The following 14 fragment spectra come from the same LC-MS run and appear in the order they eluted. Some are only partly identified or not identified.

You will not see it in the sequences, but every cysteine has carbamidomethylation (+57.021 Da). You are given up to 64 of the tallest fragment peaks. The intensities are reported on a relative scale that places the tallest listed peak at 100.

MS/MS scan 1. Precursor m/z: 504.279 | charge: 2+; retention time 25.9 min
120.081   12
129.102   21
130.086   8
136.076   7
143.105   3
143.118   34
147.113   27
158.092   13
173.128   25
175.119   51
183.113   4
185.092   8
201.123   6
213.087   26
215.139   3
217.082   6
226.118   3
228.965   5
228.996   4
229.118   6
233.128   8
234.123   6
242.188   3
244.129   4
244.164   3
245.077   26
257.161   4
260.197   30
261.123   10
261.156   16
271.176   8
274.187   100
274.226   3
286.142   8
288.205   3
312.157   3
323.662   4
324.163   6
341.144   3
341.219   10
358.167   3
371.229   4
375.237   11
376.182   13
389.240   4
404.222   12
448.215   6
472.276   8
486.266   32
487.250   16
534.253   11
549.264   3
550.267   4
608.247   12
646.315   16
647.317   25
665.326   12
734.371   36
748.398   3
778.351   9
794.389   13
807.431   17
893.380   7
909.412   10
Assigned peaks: 274.187 is y2; 175.119 is y1; 734.371 is b6; 647.317 is y5-H2O; 173.128 is a2; 807.431 is y6; 158.092 is y1-NH3; 665.326 is y5; 404.222 is y6++; 120.081 is imm(F); 534.253 is int K[Methyl]EFD; 472.276 is b4; 201.123 is b2; 324.163 is y5-H2O++; 183.113 is b2-H2O; 257.161 is y2-NH3
Possible identities: {"SIK[Methyl]EFDVR": 0.90}
Bonds covered: 5 of 7; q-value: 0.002

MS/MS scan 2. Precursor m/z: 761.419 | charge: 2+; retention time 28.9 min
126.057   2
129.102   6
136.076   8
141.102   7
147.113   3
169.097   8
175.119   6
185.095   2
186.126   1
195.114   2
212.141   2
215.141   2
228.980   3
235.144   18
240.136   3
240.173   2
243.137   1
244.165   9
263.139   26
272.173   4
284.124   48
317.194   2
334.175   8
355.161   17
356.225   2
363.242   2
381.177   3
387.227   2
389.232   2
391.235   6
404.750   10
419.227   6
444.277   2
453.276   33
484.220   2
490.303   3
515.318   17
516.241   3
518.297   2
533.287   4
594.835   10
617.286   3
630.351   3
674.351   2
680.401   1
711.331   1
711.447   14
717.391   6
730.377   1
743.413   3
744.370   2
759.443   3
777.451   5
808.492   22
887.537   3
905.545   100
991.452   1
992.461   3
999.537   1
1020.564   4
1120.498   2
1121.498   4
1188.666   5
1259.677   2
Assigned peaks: 905.545 is y8; 284.124 is int PAD; 453.276 is y8++; 263.139 is b2; 808.492 is y7; 235.144 is a2; 515.318 is y4; 355.161 is int APAD; 404.750 is y7++; 594.835 is y11++; 169.097 is int AP; 136.076 is imm(Y); 334.175 is b3; 141.102 is int AP-CO; 129.102 is y1-H2O; 391.235 is int PPPV; 1188.666 is y11; 1020.564 is y9; 630.351 is y12++; 147.113 is y1; 240.136 is int APA; 617.286 is b6; 381.177 is int PADP; 887.537 is y8-H2O; 240.173 is int PK[Methyl]; 195.114 is int PP
Possible identities: {"VYAPADPPPVPK[Methyl]EK": 0.65, "VYAPADPPPVPKE[Methyl]K": 0.20}
Too few site-determining ions to place the modification firmly.

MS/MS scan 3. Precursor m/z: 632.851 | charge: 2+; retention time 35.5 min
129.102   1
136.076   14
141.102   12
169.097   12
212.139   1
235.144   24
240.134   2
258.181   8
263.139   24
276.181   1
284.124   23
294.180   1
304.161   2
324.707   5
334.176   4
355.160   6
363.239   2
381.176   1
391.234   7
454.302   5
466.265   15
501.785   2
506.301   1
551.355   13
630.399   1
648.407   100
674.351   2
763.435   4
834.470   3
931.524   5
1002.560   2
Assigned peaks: none made
Possible identities: unassigned

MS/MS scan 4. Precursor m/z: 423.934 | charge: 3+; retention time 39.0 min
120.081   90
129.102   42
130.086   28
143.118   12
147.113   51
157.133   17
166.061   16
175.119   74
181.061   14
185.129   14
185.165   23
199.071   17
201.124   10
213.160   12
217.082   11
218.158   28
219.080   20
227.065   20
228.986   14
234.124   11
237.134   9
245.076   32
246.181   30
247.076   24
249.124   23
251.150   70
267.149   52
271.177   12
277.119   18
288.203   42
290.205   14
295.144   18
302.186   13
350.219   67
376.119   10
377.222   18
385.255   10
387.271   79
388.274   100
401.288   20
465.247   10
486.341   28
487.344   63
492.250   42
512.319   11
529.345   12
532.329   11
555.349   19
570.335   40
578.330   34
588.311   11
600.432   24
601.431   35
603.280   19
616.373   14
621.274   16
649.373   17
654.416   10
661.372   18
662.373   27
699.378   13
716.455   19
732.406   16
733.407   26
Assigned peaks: 175.119 is y1; 288.203 is y2; 570.335 is y10-NH3++; 401.288 is y3; 555.349 is b5; 616.373 is y5; 271.177 is y2-NH3; 529.345 is y4; 512.319 is y4-NH3; 654.416 is b6
Possible identities: {"LLK[Methyl]GEVSQLLR": 0.30, "LLKGE[Methyl]VSQLLR": 0.10}
Too few site-determining ions to place the modification firmly.

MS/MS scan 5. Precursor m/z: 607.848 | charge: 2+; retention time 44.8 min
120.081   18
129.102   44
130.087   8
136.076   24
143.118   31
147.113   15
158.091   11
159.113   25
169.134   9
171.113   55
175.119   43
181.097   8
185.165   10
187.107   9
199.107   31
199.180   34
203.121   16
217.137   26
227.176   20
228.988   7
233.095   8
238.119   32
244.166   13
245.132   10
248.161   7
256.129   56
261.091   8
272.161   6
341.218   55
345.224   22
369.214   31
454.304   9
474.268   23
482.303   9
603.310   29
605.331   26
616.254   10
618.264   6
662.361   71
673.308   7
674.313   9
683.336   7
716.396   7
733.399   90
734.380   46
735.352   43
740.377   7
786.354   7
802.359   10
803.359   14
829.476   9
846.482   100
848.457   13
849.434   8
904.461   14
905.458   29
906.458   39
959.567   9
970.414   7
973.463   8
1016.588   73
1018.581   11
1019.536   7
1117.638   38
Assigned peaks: 846.482 is y8; 733.399 is y7; 1016.588 is y10; 662.361 is y6; 256.129 is b3; 341.218 is a4; 171.113 is a2; 175.119 is y1; 1117.638 is y11; 199.180 is int IL-CO; 238.119 is b3-H2O; 369.214 is b4; 199.107 is b2; 136.076 is imm(Y); 345.224 is y3; 227.176 is int IL; 158.091 is y1-NH3; 959.567 is y9; 454.304 is a5; 482.303 is b5; 181.097 is b2-H2O; 272.161 is int TGI
Possible identities: {"PTGILAGPYAVR": 0.99}
Bonds covered: 8 of 11; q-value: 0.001

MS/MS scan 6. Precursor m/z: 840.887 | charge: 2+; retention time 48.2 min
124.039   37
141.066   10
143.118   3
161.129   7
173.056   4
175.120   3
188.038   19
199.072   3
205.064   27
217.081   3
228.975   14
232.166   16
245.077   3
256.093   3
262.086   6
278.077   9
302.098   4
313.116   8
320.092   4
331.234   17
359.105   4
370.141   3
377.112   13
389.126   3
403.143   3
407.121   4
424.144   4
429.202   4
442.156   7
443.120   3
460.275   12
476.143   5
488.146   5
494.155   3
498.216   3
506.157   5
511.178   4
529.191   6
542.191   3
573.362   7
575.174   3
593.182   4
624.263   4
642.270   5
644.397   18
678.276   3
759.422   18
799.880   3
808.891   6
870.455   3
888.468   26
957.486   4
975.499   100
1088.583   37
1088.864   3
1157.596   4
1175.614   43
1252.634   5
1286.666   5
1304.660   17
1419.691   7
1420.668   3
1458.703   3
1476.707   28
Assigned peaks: none made
Possible identities: unidentified

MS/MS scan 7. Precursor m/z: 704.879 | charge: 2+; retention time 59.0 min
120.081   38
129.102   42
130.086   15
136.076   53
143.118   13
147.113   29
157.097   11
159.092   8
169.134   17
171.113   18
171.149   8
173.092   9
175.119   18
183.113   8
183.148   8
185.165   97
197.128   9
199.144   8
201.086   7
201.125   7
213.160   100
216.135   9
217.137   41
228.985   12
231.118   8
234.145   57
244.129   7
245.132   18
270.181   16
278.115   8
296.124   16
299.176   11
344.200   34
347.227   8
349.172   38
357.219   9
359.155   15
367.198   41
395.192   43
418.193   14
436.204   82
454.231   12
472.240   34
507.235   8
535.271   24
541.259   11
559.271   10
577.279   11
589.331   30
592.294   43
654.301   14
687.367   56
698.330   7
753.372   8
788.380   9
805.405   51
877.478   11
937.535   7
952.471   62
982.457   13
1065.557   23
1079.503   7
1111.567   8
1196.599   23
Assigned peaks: 213.160 is b2; 185.165 is a2; 952.471 is y8; 805.405 is y7; 129.102 is y1-H2O; 120.081 is imm(F); 344.200 is b3; 589.331 is y5; 147.113 is y1; 1065.557 is y9; 1196.599 is y10; 130.086 is y1-NH3; 788.380 is y7-NH3; 347.227 is y3
Possible identities: {"LVMLFTN[Deamidated]NQSIK": 0.85}
Bonds covered: 7 of 11; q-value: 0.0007

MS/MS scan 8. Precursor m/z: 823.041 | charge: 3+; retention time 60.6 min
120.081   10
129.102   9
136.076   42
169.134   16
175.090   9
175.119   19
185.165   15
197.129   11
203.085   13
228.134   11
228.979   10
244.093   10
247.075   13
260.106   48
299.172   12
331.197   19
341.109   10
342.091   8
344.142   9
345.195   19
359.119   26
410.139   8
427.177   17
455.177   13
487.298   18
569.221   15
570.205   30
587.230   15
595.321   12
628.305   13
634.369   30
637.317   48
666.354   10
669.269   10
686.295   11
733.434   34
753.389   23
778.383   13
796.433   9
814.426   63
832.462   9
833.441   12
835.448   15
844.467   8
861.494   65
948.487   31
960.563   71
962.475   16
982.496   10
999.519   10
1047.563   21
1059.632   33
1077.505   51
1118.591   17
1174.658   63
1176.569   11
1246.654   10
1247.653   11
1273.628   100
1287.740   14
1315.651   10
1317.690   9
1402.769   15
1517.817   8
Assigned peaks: 136.076 is imm(Y); 753.389 is y7; 175.119 is y1; 247.075 is b2; 595.321 is y5; 120.081 is imm(F); 666.354 is y6; 982.496 is y10; 410.139 is b3
Possible identities: {"MDYYAIVHNDFDGTASASVYAR isolated at M+1": 0.90}
Bonds covered: 7 of 21; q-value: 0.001

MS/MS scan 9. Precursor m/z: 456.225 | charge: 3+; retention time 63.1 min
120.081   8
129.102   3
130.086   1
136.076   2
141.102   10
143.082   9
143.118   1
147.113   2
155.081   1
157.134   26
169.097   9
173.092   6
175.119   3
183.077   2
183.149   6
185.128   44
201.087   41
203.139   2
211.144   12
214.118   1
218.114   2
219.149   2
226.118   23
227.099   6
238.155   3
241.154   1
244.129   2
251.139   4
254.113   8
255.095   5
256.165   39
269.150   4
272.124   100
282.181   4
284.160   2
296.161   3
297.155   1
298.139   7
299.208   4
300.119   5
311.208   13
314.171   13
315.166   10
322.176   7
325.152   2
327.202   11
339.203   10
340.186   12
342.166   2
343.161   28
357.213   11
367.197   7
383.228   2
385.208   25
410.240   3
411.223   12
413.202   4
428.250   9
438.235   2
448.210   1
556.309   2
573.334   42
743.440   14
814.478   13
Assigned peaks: none made
Possible identities: not identified

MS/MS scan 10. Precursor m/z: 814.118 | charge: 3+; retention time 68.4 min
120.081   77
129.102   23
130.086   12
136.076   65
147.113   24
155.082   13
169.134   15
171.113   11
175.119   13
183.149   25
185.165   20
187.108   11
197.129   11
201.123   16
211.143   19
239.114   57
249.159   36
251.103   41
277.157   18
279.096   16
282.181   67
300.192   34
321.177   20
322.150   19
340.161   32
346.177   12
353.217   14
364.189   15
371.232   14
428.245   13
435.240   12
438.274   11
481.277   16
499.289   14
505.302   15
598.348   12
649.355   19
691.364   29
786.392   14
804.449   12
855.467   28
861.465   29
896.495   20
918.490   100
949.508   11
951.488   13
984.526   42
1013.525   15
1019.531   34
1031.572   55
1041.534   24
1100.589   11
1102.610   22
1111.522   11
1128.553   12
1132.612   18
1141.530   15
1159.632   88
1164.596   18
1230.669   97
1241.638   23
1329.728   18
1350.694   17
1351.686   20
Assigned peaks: 239.114 is b2; 340.161 is b3; 147.113 is y1; 129.102 is y1-H2O; 1241.638 is y12; 896.495 is b17++; 322.150 is b3-H2O; 649.355 is b6; 1013.525 is y10; 786.392 is y7; 435.240 is b4-H2O; 1128.553 is y11; 130.086 is y1-NH3; 1111.522 is y11-NH3
Possible identities: {"THTLPVPLLNILN[Deamidated]GGLHAGNM[Oxidation]LK": 0.85, "THTLPVPLLNILN[Deamidated]GGLH[Oxidation]AGNMLK": 0.05}
Too few site-determining ions to place the modification firmly.
Bonds covered: 9 of 22; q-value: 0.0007

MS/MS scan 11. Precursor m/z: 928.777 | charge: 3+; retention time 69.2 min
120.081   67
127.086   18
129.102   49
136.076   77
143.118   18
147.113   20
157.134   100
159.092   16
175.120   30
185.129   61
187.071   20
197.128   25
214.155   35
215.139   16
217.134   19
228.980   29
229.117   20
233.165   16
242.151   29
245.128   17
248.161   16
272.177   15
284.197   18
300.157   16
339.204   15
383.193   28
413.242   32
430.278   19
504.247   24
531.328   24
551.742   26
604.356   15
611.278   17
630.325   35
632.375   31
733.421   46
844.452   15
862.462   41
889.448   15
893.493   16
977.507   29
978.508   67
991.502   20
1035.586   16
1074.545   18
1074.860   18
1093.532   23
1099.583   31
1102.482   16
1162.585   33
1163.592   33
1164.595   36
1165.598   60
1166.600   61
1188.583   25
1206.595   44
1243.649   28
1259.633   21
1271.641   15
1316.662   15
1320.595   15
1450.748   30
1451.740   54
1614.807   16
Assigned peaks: 157.134 is a2; 136.076 is imm(Y); 120.081 is imm(F); 978.508 is y8; 185.129 is b2; 129.102 is y1-H2O; 1164.595 is y10 M+2; 630.325 is y11++; 1163.592 is y10 M+1; 1162.585 is y10; 551.742 is b9++; 1259.633 is y11; 147.113 is y1; 159.092 is imm(W); 1102.482 is b9; 248.161 is y2; 1316.662 is y12; 1320.595 is b11
Possible identities: {"ALMFSHHDYFAFGPPSSTWWGITK isolated at M+1": 0.90}
Bonds covered: 9 of 23; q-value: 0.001

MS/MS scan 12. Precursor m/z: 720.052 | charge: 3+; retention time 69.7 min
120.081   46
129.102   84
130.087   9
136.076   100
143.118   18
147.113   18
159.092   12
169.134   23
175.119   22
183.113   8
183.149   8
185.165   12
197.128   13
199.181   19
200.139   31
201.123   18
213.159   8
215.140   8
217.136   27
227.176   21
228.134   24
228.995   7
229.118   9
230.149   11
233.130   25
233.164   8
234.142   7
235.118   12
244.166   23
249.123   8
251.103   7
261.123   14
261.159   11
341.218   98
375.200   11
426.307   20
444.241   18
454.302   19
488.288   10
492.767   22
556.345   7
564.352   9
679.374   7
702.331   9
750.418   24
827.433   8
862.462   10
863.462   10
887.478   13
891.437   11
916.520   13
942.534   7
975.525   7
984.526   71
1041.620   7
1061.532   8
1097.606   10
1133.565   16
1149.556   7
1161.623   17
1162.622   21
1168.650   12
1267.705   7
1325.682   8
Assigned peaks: 136.076 is imm(Y); 984.526 is y8; 233.130 is a2; 750.418 is y6; 175.119 is y1; 492.767 is y8++; 444.241 is y7++; 261.123 is b2; 887.478 is y7; 1168.650 is y10; 1097.606 is y9; 564.352 is y4; 679.374 is y5
Possible identities: {"YPVGLMDVIAIPHADLYLR isolated at M+2": 0.90}
Bonds covered: 9 of 18; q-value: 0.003

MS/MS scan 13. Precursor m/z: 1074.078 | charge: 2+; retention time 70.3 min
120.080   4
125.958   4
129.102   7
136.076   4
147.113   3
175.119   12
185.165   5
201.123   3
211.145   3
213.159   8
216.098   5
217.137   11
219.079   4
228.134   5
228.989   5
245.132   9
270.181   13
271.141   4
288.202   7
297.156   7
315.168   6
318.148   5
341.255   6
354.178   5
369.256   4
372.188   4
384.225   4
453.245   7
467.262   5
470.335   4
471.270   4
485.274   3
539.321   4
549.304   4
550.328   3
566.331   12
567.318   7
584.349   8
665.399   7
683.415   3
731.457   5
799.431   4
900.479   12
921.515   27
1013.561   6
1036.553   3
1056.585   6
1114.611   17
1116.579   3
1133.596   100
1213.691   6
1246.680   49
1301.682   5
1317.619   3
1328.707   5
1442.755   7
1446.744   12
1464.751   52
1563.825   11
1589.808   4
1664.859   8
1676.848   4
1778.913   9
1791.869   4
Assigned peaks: 1133.596 is y10; 1464.751 is y12; 1246.680 is y11; 921.515 is y8; 270.181 is b3; 566.331 is b6-H2O; 1446.744 is y12-H2O; 175.119 is y1; 1563.825 is y13; 1778.913 is y15; 1664.859 is y14; 584.349 is b6; 213.159 is b2; 567.318 is b6-NH3; 665.399 is b7-H2O; 297.156 is int VNT-H2O; 288.202 is y2; 315.168 is int VNT; 341.255 is a4; 216.098 is int NT; 185.165 is a2; 318.148 is int VW[Dioxidation]; 228.134 is int VQ; 372.188 is int GVNT; 136.076 is imm(Y); 271.141 is int GVN; 369.256 is b4; 384.225 is int LGVN; 201.123 is int TV; 683.415 is b7; 1036.553 is y9; 550.328 is y4; 211.145 is int LP; 1116.579 is y10-NH3
Possible identities: {"VLGVNTVW[Dioxidation]LPDGSVQYVIR": 0.90}
Bonds covered: 13 of 18; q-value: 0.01

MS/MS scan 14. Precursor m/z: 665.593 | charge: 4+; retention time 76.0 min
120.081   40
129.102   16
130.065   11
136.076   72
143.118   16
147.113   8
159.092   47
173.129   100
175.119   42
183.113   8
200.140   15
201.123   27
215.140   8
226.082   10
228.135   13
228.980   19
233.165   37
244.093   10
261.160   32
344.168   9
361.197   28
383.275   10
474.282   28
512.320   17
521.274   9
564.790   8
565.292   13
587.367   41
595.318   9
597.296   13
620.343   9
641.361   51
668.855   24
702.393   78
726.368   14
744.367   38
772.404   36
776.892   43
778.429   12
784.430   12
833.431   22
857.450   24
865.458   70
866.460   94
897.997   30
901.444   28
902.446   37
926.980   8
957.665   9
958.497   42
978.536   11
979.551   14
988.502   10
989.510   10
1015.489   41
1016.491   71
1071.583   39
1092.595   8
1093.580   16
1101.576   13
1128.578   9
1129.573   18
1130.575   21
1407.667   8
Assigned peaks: 136.076 is imm(Y); 159.092 is imm(W); 776.892 is y12++; 175.119 is y1; 120.081 is imm(F); 668.855 is y10++; 833.431 is y13++; 726.368 is y11++; 595.318 is y9++; 521.274 is b4; 620.343 is b5
Possible identities: {"SYK[Methyl]QVSTWLTDFWSLLEETRR": 0.35}

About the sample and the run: Recorded for this sample: organism: Metallosphaera javensis; material: whole cells; treatment: none (host monoculture). The proteins underwent trypsin digestion. Which instrument and fragmentation? Orbitrap Exploris 480 and HCD.